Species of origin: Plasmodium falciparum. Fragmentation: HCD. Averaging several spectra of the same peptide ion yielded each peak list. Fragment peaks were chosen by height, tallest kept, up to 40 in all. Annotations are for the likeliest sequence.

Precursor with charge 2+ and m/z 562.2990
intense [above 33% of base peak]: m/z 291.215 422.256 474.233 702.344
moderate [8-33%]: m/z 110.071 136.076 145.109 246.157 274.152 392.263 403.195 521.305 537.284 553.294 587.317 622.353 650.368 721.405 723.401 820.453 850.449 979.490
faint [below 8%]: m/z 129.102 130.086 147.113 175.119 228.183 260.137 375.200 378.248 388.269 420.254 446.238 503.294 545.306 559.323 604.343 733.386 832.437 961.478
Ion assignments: [(291.215, "y1 +K[iTRAQ4plex]"), (422.256, "y2 +M"), (537.284, "y3 +D"), (650.368, "y4 +I"), (721.405, "y5 +A"), (850.449, "y6 +E"), (274.152, "b1 +[iTRAQ4plex]-E"), (403.195, "b2 +E"), (474.233, "b3 +A"), (587.317, "b4 +I"), (702.344, "b5 +D"), (832.437, "y6-H2O"), (246.157, "a1"), (375.200, "a2"), (446.238, "a3"), (559.323, "a4"), (553.294, "prec-H2O++"), (145.109, "whole tag")]
Best match: [iTRAQ4plex]-EEAIDMK[iTRAQ4plex] (99%)
Modifications: an iTRAQ 4-plex tag on the N-terminus and an iTRAQ 4-plex tag on K7; Monoisotopic mass: 1122.5834 Da; Matched intensity: 67%; Backbone bonds with an ion: 6 of 6; Residues the ladder does not order: none